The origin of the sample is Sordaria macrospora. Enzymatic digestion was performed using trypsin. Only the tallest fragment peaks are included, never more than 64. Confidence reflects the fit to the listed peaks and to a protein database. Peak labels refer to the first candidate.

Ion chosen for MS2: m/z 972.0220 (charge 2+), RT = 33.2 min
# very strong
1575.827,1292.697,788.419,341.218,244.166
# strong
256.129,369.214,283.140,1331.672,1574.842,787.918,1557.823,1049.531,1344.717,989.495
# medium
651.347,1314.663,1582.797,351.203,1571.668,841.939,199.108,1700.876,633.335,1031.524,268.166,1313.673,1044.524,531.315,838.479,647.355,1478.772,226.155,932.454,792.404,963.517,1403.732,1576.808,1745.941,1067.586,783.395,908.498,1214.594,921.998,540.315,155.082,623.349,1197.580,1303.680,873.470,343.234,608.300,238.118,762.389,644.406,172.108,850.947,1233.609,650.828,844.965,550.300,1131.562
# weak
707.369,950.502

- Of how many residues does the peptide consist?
  19 amino acid residues.

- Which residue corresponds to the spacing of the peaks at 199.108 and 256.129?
  Taking the difference yields 57.021, in agreement with glycine (G), residue mass 57.021.

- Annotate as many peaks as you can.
  * 244.17 = y2 +PK
* 343.23 = y3 +V
* 531.32 = y5 +ST
* 838.48 = y8 +GHL
* 1067.59 = y10 +TQ
* 1292.70 = y12 +PQ
* 1574.84 = y15 +PGQ
* 787.92 = y15++
* 199.11 = b2 +TP
* 256.13 = b3 +G
* 369.21 = b4 +L
* 651.35 = b7 +PGQ
* 226.16 = y2-H2O
* 1403.73 = y13-NH3
* 238.12 = b3-H2O
* 351.20 = b4-H2O
* 633.34 = b7-H2O
* 1582.80 = b16-H2O
* 341.22 = a4
* 623.35 = a7
* 963.52 = precursor-NH3++
* 155.08 = PG internal
* 268.17 = PGL internal
* 283.14 = PGQ internal
* 550.30 = PGLPGQ internal

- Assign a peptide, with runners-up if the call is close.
  TPGLPGQPQTQGHLSTVPK
Conf.: confident